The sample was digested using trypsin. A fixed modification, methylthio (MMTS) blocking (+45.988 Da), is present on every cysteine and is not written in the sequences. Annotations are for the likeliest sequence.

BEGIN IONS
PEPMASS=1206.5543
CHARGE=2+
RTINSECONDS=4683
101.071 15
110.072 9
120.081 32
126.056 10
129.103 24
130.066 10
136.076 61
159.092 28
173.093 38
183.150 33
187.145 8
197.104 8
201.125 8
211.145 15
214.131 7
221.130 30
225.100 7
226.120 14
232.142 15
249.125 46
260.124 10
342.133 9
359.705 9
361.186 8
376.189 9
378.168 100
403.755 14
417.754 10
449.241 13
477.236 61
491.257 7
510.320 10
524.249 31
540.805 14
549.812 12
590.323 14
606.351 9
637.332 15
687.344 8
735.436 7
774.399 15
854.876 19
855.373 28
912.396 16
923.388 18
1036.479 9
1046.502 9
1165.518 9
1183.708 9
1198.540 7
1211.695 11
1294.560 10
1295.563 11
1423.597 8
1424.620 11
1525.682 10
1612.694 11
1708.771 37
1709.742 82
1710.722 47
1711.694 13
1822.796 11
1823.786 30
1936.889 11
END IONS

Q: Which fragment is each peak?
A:
m/z 232.14: y2 +GR
m/z 361.19: y3 +E
m/z 524.25: y4 +Y
m/z 637.33: y5 +I
m/z 774.40: y6 +H
m/z 923.39: y7 +C
m/z 1036.48: y8 +I
m/z 1165.52: y9 +E
m/z 1294.56: y10 +E
m/z 1423.60: y11 +E
m/z 854.88: y14²⁺ +PST
m/z 1822.80: y15 +N
m/z 249.13: b2 +TF
m/z 378.17: b3 +E
m/z 477.24: b4 +V
m/z 590.32: b5 +I
m/z 214.13: y2-H2O
m/z 687.34: b6-NH3
m/z 221.13: a2
m/z 449.24: a4
m/z 376.19: int. FEV
m/z 110.07: Imm-H
m/z 120.08: Imm-F
m/z 136.08: Imm-Y
m/z 855.37: y14²⁺ 13C
m/z 1295.56: y10 13C

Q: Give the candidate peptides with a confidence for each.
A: {"TFEVINPSTEEEICHIYEGR": "90%"}

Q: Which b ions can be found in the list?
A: b2, b3, b4 and b5.